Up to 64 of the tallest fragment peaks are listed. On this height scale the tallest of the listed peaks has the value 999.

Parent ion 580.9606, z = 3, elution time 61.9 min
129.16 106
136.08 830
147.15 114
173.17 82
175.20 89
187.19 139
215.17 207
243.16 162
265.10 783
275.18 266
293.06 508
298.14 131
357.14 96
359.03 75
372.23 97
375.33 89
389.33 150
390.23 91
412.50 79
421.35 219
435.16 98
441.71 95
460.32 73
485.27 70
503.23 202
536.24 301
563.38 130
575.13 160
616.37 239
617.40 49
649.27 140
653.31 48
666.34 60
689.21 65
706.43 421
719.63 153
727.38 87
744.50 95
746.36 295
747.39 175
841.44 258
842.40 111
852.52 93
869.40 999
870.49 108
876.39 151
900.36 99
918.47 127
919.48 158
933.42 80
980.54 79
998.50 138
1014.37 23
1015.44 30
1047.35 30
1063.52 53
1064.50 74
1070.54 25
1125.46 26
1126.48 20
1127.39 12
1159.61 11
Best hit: [Delta:H(2)C(2)]-EFGSHSQTPQIQSIR 0.85
Modifications: an acetaldehyde adduct on the N-terminus | Matched intensity: 33% | Protein match: Beta-crystallin A4 (cryba4, Q52JI7) | Organism: Danio rerio | Precursor neutral mass: 1739.860 Da | Order not fixed by the main ion series: E1-H5, Q7-T8, S13-I14
Identified fragments: 175.20 y1; 275.18 a2; 293.06 b5(2+); 357.14 y3-H2O; 375.33 y3; 421.35 y7(2+); 441.71 b8-H2O(2+); 485.27 y4-H2O; 503.23 y4; 536.24 y9(2+); 563.38 b10(2+); 575.13 precursor-H2O(3+); 616.37 y5; 617.40 y5 iso1; 653.31 b6-H2O; 727.38 b13(2+) or y6-NH3; 744.50 y6; 841.44 y7; 842.40 y7 iso1; 900.36 b8; 1070.54 y9; 1125.46 b10; 1126.48 b10 iso1

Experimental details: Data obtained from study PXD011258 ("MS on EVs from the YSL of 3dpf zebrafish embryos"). Organism: Danio rerio. Protein digestion was performed with trypsin. Fragmentation: HCD; instrument: LTQ Orbitrap. Fragment tolerance: 0.5 m/z.